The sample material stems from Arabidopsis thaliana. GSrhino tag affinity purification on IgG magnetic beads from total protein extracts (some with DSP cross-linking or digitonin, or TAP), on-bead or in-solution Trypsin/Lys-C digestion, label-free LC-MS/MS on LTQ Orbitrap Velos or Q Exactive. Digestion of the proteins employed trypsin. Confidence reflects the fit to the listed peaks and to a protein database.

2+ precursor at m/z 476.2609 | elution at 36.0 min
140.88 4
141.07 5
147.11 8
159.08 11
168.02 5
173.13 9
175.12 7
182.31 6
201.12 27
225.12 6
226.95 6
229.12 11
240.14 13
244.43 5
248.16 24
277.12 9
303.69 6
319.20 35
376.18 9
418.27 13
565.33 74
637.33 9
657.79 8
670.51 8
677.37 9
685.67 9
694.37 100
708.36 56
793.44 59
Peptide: GTVEFVATK
Match probability: 99%
Mods: none | Chemical formula: C43H70N10O14 | Mass error: -0.1 ppm | Intensity explained: 72% | Bond coverage: 7 of 8 | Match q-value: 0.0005
Fragment annotation:
140.88 4 n/a
141.07 5 b2-H2O+
147.11 8 y1+
159.08 11 b2+
168.02 5 n/a
173.13 9 n/a
175.12 7 n/a
182.31 6 n/a
201.12 27 y4-NH3++
225.12 6 n/a
226.95 6 n/a
229.12 11 int(VE)
240.14 13 b3-H2O+
244.43 5 n/a
248.16 24 y2+
277.12 9 int(EF)
303.69 6 n/a
319.20 35 y3+
376.18 9 int(VEF)
418.27 13 y4+
565.33 74 y5+
637.33 9 n/a
657.79 8 n/a
670.51 8 n/a
677.37 9 n/a
685.67 9 n/a
694.37 100 y6+
708.36 56 n/a
793.44 59 y7+